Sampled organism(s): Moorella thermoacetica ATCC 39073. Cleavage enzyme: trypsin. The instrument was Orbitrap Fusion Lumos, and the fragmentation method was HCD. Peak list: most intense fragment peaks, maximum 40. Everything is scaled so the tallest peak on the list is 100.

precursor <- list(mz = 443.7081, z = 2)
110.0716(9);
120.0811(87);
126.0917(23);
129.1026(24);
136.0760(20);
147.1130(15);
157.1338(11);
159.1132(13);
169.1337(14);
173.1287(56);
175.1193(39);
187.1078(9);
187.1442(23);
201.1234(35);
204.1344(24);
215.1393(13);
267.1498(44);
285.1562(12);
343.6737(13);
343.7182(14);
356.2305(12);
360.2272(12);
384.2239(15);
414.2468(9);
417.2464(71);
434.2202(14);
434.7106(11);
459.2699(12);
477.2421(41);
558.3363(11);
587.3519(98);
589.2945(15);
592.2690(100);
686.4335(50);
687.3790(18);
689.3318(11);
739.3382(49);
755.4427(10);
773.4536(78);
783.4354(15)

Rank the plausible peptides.
- FFDNSTR (high, 98%)

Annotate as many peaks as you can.
120.0811 = immonium F, 175.1193 = y1, 267.1498 = a2, 477.2421 = y4, 592.2690 = y5, 739.3382 = y6

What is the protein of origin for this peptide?
Ornithine carbamoyltransferase (Moth_1996, Q2RGZ7), residues 53 to 59.

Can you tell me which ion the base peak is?
The annotation at m/z 592.2690 is y5, which stands for the last 5 residues (DNSTR), charge 1+.